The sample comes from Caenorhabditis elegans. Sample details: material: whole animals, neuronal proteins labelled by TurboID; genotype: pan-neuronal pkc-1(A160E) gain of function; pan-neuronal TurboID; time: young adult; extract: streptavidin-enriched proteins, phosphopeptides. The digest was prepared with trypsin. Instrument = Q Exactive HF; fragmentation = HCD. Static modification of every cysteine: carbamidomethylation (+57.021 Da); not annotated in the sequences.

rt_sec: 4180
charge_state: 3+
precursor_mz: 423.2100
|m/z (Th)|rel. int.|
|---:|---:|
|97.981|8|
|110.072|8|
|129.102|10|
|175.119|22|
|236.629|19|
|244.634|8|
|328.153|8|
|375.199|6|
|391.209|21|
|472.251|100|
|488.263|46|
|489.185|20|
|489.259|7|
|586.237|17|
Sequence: VHAT[+79.9663]PPLPAER - 99%
Modifications: phosphorylation on T4 | Share of listed intensity explained: 89% | From protein: ANK_REP_REGION domain-containing protein (CELE_T07C4.3, A0A8S4SL88) | Species: Caenorhabditis elegans | Residues the ladder does not order: V1-T4, P6-L7, A9-E10
Ions assigned: 175.119 is y1, 375.199 is y3, 472.251 is y4, 236.629 is y4++, 489.185 is b4, 586.237 is b5, 391.209 is b4-H3PO4, 488.263 is b5-H3PO4, 244.634 is b5-H3PO4++, 110.072 is Imm-H